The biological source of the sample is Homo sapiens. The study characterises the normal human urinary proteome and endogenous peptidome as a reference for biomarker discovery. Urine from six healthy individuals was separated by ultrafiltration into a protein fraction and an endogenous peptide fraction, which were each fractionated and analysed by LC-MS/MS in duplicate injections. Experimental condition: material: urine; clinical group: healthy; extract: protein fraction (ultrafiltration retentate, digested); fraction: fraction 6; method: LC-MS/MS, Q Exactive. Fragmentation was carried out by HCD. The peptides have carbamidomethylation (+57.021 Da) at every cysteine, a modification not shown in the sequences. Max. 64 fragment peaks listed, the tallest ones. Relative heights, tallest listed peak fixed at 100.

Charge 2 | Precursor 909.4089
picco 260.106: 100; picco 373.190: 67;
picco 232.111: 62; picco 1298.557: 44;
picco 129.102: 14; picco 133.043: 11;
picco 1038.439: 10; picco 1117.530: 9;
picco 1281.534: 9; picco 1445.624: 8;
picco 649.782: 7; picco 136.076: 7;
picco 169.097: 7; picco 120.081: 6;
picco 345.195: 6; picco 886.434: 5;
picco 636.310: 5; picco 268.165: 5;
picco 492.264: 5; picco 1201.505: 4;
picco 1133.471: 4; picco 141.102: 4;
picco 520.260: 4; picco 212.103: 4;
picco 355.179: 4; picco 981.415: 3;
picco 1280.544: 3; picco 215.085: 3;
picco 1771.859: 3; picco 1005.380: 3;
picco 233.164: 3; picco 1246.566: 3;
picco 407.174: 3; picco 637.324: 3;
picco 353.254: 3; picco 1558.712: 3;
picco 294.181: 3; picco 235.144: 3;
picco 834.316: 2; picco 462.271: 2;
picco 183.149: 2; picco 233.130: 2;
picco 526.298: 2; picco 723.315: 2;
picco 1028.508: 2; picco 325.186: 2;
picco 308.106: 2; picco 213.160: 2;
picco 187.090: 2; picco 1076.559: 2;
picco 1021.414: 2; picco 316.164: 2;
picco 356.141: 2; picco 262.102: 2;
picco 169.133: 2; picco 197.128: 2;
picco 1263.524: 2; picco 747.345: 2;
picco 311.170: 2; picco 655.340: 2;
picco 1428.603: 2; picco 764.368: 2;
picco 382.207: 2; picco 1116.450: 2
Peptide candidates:
#1 CVLFPYGGCQGNGNKF - 99%
Modified residues: only the fixed ones; Error: +0.4 ppm; Bonds covered: 9 of 15
Assigned peaks: y2 = 294.181, y6 = 636.310, y7 = 764.368, y9 = 981.415, y10 = 1038.439, y11 = 1201.505, y12 = 1298.557, y12 2+ = 649.782, y13 = 1445.624, y13 2+ = 723.315, y14 = 1558.712, b2 = 260.106, b3 = 373.190, b4 = 520.260, y7-NH3 = 747.345, y10-NH3 = 1021.414, y12-NH3 = 1281.534, y13-NH3 = 1428.603, b3-H2O = 355.179, a1 = 133.043, a2 = 232.111, a3 = 345.195, a4 = 492.264, internal VL = 213.160, imm. F = 120.081, imm. Y = 136.076